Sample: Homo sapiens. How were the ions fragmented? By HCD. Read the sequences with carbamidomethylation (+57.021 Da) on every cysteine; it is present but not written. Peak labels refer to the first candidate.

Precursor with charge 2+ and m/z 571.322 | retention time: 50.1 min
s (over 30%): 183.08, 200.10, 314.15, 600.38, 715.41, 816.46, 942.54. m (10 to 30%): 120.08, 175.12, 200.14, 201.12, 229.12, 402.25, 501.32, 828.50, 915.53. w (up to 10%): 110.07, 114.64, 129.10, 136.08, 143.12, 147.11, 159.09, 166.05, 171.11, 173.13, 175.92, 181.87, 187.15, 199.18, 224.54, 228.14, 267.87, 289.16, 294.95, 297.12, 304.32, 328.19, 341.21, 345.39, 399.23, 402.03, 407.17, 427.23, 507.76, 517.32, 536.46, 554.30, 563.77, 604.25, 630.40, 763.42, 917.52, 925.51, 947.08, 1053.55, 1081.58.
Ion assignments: 175.12 (y1 +R), 289.16 (y2 +N), 402.25 (y3 +L), 501.32 (y4 +V), 600.38 (y5 +V), 715.41 (y6 +D), 828.50 (y7 +I), 942.54 (y8 +N), 200.10 (b2 +AQ), 314.15 (b3 +N), 427.23 (b4 +I), 925.51 (y8-NH3), 183.08 (b2-NH3), 297.12 (b3-NH3), 399.23 (a4), 200.14 (internal NI-CO), 201.12 (internal ID-CO), 228.14 (internal NI), 229.12 (internal ID), 328.19 (internal IDV)
Possible sequences:
#1 AQNIDVVLNR	confident
PTMs: none; Formula: C48H84N16O16; Explained intensity: 74%; From protein: Nuclear RNA export factor 1 (NXF1, Q9UBU9); Residues the ladder does not order: A1-Q2